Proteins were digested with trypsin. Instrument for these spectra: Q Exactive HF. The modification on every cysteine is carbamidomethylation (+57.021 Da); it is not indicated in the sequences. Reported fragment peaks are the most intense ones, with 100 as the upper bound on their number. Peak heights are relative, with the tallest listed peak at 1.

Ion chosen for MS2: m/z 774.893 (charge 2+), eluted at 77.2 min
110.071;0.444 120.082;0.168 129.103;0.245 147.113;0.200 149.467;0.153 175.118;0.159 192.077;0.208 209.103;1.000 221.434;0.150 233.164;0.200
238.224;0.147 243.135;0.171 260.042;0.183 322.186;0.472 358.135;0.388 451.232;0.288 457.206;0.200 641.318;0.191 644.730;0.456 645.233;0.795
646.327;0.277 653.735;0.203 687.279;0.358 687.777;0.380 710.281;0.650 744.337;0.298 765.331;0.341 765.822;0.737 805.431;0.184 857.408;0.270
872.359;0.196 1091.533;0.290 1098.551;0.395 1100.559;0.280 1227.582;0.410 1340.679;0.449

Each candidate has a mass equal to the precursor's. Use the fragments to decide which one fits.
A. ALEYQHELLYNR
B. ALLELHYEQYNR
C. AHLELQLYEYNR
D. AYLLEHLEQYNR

Answer: C
Matched ions (b and y): 1 for A, 1 for B, 9 for C and 1 for D.

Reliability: 0.99
Fragment annotation:
H immonium: 110.07
y1: 175.12
b2: 209.10
b3: 322.19
b4: 451.23
y5: 744.34
y6: 857.41
y8: 1098.55
y9: 1227.58
y10: 1340.68